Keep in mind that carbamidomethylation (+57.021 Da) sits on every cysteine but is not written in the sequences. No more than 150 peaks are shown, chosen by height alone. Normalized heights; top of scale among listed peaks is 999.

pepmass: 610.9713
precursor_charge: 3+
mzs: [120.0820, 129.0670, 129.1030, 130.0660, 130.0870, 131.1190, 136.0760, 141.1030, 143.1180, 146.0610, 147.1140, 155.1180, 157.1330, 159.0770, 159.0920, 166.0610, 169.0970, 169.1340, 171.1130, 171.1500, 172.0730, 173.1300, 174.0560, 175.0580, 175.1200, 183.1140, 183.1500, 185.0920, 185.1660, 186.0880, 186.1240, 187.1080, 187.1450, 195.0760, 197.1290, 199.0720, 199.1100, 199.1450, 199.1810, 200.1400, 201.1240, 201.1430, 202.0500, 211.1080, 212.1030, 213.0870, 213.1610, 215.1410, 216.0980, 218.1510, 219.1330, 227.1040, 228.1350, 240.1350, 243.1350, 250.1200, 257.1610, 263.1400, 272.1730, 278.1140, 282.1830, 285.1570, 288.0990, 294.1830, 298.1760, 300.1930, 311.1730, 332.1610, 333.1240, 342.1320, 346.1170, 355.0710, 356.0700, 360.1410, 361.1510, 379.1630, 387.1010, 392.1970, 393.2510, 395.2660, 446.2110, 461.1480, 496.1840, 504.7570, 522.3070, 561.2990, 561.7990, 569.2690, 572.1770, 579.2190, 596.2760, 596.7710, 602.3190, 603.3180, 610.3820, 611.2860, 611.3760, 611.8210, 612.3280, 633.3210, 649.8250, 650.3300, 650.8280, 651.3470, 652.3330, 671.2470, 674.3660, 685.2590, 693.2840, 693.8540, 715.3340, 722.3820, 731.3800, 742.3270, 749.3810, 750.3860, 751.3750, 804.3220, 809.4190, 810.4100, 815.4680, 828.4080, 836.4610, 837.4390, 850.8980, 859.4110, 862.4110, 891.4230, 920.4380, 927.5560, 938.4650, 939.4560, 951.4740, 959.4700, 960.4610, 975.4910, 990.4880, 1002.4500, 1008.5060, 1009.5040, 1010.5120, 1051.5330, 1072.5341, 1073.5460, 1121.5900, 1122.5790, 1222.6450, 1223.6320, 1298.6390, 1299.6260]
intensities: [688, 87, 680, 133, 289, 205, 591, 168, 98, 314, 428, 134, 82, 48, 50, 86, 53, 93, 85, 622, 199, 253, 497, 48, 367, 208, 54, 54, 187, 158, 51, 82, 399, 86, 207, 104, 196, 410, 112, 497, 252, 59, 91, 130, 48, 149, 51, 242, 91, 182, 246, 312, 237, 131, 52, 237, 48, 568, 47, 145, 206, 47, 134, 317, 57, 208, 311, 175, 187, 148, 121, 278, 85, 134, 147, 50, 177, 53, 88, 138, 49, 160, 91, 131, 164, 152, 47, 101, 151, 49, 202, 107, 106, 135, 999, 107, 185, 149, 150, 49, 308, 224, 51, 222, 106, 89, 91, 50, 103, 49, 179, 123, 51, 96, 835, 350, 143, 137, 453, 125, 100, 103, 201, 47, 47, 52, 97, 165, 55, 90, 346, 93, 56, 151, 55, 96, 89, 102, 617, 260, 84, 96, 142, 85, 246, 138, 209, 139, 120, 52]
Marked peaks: 147.11: y1 +K; 294.18: y2 +F; 393.25: y3 +V; 197.13: y3++; 651.35: y5 +EE; 836.46: y7 +GK; 951.47: y8 +D; 1008.51: y9 +G; 504.76: y9++; 1121.59: y10 +L; 561.30: y10++; 1222.65: y11 +T; 859.41: y14++ +W(+31.99)NY; 332.16: b2 +IW(+31.99); 446.21: b3 +N; 129.10: y1-H2O; 130.09: y1-NH3; 633.32: y5-H2O; 990.49: y9-H2O; 603.32: y11-NH3++; 850.90: y14-NH3++; 693.28: b5-NH3; 862.41: b7-H2O; 361.15: internal-NYT-H2O; 379.16: internal-NYT; 496.18: internal-W(+31.99)NY; 120.08: imm F; 136.08: imm Y; 159.09: imm W; 561.80: y10++ isotope; 1009.50: y9 isotope; 1010.51: y9 2nd isotope
Suggested sequence: IW(+31.99)NYTLGDGKEEVFK (prob. 90%)
Mods: dioxidation on W2
Monoisotopic mass: 1829.8836 Da
Bond coverage: 12 of 14
Observed mass: 1829.892 Da
Residues the ladder does not order: G9-K10

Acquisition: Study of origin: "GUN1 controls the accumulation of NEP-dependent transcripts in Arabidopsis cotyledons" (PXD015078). The sample originates from Arabidopsis thaliana. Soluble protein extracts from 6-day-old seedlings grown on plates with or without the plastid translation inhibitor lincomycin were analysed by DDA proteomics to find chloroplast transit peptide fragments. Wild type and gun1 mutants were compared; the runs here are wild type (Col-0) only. Sample conditions: strain: Col-0; genotype: wild type; material: seedlings (cotyledons); treatment: lincomycin; time: 6 days after sowing; extract: soluble protein fraction. Proteolysis was carried out with trypsin. These spectra were measured on Q Exactive.